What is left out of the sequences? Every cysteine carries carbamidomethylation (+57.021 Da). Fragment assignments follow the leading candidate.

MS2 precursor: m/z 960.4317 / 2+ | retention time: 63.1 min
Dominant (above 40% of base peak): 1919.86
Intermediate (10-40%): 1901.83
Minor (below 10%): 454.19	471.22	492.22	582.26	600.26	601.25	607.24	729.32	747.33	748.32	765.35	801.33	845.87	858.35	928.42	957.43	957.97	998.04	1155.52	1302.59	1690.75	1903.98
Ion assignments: 492.22 -> y4+; 607.24 -> y5+; 801.33 -> y7+; 858.35 -> y8+; 957.43 -> y9+; 1155.52 -> y11+; 1302.59 -> y12+; 1690.75 -> y16+; 845.87 -> y16++; 765.35 -> b7+; 471.22 -> b5-H2O+; 600.26 -> b6-H2O+; 601.25 -> b6-NH3+; 747.33 -> b7-H2O+; 748.32 -> b7-NH3+; 1919.86 -> precursor+
Possible identities:
1) QTASTEFPTVGGHDAMDR, probability 0.90
PTMs: none | Chemical formula: C79H122N24O30S | Calculated mass: 1918.8479 Da | Precursor mass error: +0.5 ppm | Share of listed intensity explained: 75% | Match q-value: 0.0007 | Protein: Outer membrane protein beta-barrel domain-containing protein (BKM63_07515, A0A1J7CAI1) | Neutral mass: 1918.849 Da

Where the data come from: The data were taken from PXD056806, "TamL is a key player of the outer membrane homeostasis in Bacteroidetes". The origin of the sample is Flavobacterium johnsoniae. Sample conditions: medium: CYE medium. Digestion enzyme: trypsin. MS used: timsTOF Pro.